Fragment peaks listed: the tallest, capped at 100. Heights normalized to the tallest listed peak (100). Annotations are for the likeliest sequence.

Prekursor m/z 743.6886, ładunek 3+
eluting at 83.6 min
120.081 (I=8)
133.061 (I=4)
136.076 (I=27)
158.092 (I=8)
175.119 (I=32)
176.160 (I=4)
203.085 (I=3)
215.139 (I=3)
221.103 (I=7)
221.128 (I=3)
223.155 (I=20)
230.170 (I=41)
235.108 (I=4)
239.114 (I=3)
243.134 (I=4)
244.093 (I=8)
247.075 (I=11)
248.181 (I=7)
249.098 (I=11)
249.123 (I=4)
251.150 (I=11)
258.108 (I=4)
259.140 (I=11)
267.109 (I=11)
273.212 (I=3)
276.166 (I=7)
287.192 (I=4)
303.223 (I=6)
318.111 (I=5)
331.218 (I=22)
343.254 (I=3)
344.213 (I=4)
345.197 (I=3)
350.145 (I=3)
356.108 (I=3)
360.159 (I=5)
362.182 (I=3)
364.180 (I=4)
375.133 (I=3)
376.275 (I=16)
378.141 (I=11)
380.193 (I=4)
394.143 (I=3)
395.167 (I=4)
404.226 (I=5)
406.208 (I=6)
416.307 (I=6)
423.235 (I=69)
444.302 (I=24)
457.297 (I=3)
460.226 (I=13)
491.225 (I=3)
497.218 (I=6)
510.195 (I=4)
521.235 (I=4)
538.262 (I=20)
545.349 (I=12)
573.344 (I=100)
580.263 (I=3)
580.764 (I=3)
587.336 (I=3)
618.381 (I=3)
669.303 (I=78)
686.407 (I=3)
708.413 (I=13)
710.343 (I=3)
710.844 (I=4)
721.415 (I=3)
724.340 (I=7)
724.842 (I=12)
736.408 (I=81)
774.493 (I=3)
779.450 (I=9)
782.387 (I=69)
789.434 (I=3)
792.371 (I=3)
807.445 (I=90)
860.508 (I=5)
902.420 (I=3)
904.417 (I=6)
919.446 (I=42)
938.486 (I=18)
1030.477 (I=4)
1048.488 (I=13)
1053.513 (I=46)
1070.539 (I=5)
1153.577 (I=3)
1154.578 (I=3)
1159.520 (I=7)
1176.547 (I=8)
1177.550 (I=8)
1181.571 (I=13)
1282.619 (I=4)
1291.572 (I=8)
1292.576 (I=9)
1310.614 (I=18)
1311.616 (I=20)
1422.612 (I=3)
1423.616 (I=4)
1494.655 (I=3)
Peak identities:
m/z 175.119: y1
m/z 276.166: y2
m/z 423.235: y3
m/z 538.262: y4
m/z 669.303: y5
m/z 782.387: y6
m/z 919.446: y7
m/z 460.226: y7(2+)
m/z 1048.488: y8
m/z 1176.547: y9
m/z 1291.572: y10
m/z 1422.612: y11
m/z 331.218: b1
m/z 444.302: b2
m/z 573.344: b3
m/z 736.408: b4
m/z 807.445: b5
m/z 938.486: b6
m/z 1053.513: b7
m/z 1181.571: b8
m/z 1310.614: b9
m/z 724.340: b10(2+)
m/z 158.092: y1-NH3
m/z 259.140: y2-NH3
m/z 406.208: y3-NH3
m/z 521.235: y4-NH3
m/z 902.420: y7-NH3
m/z 1030.477: y8-H2O
m/z 1159.520: y9-NH3
m/z 580.263: y9-NH3(2+)
m/z 789.434: b5-H2O
m/z 303.223: a1
m/z 416.307: a2
m/z 545.349: a3
m/z 708.413: a4
m/z 779.450: a5
m/z 1153.577: a8
m/z 1282.619: a9
m/z 203.085: internal AM
m/z 215.139: internal LE-CO
m/z 221.128: internal FT-CO
m/z 223.155: internal HI-CO
m/z 235.108: internal YA
m/z 239.114: internal EH-CO
m/z 243.134: internal LE
m/z 244.093: internal DQ
m/z 247.075: internal MD
m/z 249.098: internal EH-H2O
m/z 249.123: internal FT
m/z 251.150: internal HI
m/z 258.108: internal QE
m/z 267.109: internal EH
m/z 318.111: internal AMD
m/z 360.159: internal IMD
m/z 362.182: internal EHI-H2O
m/z 375.133: internal MDQ
m/z 380.193: internal EHI
m/z 394.143: internal MDF
m/z 395.167: internal QEH
m/z 497.218: internal HIMD
m/z 510.195: internal DQEH
m/z 120.081: imm. F
m/z 136.076: imm. Y
m/z 230.170: cleaved tag
m/z 580.764: y9-NH3(2+) iso1
m/z 724.842: b10(2+) iso1
m/z 1154.578: a8 iso1
m/z 1177.550: y9 iso1
m/z 1292.576: y10 iso1
m/z 1311.616: b9 iso1
m/z 1423.616: y11 iso1
Putative peptide: [TMT6plex]-TLEYAMDQEHIMDFTR
Certainty: 0.99
PTMs: a TMT 6/10/11-plex tag on the N-terminus
Formula: C94[13C]4H150N23[15N]O31S2
Calculated mass: 2228.0445 Da
Explained intensity: 90%
Neutral mass: 2228.044 Da

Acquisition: Origin (species): Drosophila melanogaster. Sample details: run type: fraction series; strain: w1118; material: thorax (skeletal muscle), male; mixed conditions: age 1 week and 8 weeks; fraction: 14. enzyme=trypsin. Fragmentation by HCD; spectra measured on Orbitrap Fusion.